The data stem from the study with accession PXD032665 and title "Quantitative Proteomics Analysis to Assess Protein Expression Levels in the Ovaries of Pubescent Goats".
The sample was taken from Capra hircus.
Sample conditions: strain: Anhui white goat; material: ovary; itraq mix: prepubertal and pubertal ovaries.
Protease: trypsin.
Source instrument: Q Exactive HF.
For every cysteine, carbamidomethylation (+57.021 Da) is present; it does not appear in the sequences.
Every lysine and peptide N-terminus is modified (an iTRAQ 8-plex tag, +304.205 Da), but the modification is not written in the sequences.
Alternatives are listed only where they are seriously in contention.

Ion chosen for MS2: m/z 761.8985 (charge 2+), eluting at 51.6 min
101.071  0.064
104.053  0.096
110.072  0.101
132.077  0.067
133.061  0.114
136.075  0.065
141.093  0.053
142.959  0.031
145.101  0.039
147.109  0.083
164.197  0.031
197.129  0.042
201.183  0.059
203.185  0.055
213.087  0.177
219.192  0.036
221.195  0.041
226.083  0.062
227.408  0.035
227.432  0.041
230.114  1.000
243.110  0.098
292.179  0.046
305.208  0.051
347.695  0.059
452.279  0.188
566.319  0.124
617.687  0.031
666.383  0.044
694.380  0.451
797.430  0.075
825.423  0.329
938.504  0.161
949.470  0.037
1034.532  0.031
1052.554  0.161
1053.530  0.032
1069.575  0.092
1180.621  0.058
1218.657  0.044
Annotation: 101.071 imm Q | 104.053 imm M | 133.061 y1 | 213.087 y2-NH3 | 230.114 y2 | 243.110 int(NQ) | 452.279 b1 | 566.319 b2 | 666.383 a3 | 694.380 b3 | 797.430 a4 | 825.423 b4 | 938.504 b5 | 1034.532 b6-H2O | 1052.554 b6 | 1180.621 b7
Best match: FNQMLNQIPN
P(correct): 0.99
Mods: only the fixed ones
Elemental formula: C60[13C]7H107N18[15N]O19S
Theoretical neutral mass: 1521.7917 Da
Precursor error: -6.0 ppm
Share of listed intensity explained: 72%
Neutral mass: 1521.782 Da
Order taken from the database: none